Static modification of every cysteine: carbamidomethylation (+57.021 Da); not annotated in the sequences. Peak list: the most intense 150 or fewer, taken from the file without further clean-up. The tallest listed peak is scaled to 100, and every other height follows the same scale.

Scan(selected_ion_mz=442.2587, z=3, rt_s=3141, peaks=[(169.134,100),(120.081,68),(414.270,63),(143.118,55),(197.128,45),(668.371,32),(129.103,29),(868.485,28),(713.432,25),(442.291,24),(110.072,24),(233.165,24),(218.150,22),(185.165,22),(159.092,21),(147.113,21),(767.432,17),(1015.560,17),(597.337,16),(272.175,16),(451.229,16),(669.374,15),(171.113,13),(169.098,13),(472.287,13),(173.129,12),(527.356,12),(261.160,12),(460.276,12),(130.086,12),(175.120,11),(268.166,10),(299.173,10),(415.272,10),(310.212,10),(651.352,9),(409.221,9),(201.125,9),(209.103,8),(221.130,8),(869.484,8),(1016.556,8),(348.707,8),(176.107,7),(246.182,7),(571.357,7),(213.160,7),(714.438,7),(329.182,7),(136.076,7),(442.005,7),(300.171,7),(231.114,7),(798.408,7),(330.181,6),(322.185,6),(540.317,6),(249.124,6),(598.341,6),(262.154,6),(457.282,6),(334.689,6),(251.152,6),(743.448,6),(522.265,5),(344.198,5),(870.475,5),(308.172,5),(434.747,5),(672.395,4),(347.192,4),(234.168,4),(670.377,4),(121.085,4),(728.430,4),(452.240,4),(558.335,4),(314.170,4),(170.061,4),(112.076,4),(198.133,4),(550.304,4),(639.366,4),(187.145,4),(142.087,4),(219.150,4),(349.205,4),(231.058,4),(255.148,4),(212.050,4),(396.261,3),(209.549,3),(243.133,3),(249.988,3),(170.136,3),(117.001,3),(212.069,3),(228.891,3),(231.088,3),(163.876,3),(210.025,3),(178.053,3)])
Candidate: PVIFTVAHLEAK 99%
Modifications: none
Molecular formula: C63H101N15O16
Calculated mass: 1323.7551 Da
Intensity explained: 66%
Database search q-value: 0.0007
Termini: one end was not made by the enzyme
Order taken from the database: P1-V2
Assignments: 169.134: a2, 120.081: Imm-F, 143.118: internal VA-CO, 197.128: b2, 668.371: y6, 129.103: y1-H2O, 868.485: y8, 110.072: Imm-H, 233.165: internal IF-CO, 218.150: y2, 185.165: internal VI-CO, 147.113: y1, 767.432: y7, 1015.560: y9, 597.337: y5, 451.229: internal AHLE, 669.374: y6+i, 171.113: internal VA, 261.160: internal IF, 460.276: y4, 130.086: y1-NH3, 299.173: y5²⁺, 310.212: b3, 651.352: y6-NH3, 409.221: internal TVAH, 201.125: y2-NH3, 209.103: internal AH, 221.130: internal FT-CO, 869.484: y8+i, 1016.556: y9+i, 213.160: internal VI, 329.182: y3-H2O, 231.114: internal FT-H2O, 322.185: internal AHL, 540.317: b5-H2O, 249.124: internal FT, 598.341: y5+i, 457.282: b4, 334.689: y6²⁺, 251.152: internal HL, 308.172: internal VAH, 434.747: y8²⁺, 347.192: y3, 234.168: internal IF-CO+i, 670.377: y6+2i, 121.085: Imm-F+i, 728.430: b7, 558.335: b5, 314.170: internal LEA, 198.133: b2+i, 243.133: internal LE, 170.136: a2+i

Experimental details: Organisms in this study: Mus musculus and Rattus norvegicus. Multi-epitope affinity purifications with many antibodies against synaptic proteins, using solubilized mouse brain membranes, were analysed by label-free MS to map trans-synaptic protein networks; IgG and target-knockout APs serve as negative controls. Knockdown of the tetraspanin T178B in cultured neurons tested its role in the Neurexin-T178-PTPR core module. The protease here was trypsin.